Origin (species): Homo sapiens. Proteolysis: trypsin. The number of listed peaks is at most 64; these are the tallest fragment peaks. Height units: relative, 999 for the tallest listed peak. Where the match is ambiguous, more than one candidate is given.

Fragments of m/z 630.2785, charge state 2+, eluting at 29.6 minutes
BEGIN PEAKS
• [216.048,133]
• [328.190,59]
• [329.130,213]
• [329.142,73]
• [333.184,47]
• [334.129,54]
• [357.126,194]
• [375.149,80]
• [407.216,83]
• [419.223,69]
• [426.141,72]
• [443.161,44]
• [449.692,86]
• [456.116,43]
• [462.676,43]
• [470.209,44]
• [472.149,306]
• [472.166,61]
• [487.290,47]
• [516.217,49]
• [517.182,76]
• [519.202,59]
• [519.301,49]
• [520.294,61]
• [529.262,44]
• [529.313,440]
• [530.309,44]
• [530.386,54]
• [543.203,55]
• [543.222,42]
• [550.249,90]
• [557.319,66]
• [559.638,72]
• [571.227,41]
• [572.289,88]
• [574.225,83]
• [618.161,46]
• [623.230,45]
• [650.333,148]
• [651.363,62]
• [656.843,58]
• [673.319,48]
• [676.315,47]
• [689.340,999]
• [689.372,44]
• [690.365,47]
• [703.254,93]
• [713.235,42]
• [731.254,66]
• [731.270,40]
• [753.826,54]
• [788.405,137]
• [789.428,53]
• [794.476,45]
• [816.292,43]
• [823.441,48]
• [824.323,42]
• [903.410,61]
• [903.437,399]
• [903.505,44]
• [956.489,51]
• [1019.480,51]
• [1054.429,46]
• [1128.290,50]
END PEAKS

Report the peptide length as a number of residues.
10 residues long.

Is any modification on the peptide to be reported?
Yes, this peptide carries phosphorylation on Y1 and carbamidomethylation on C5.

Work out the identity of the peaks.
[(333.184, "y3"), (529.313, "y5"), (689.340, "y6"), (788.405, "y7"), (903.437, "y8"), (357.126, "b2"), (472.149, "b3"), (571.227, "b4"), (731.254, "b5"), (713.235, "b5-H2O"), (329.130, "a2"), (543.222, "a4"), (703.254, "a5"), (328.190, "int(LDV)")]

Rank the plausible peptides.
Y[+79.9663]LDVC[+57.0215]PVSAR
Reliability: 0.99

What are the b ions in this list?
b2, b3, b4 and b5.

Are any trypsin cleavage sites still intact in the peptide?
None.

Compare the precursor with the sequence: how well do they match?
Expected m/z 630.2781; deviation +0.6 ppm.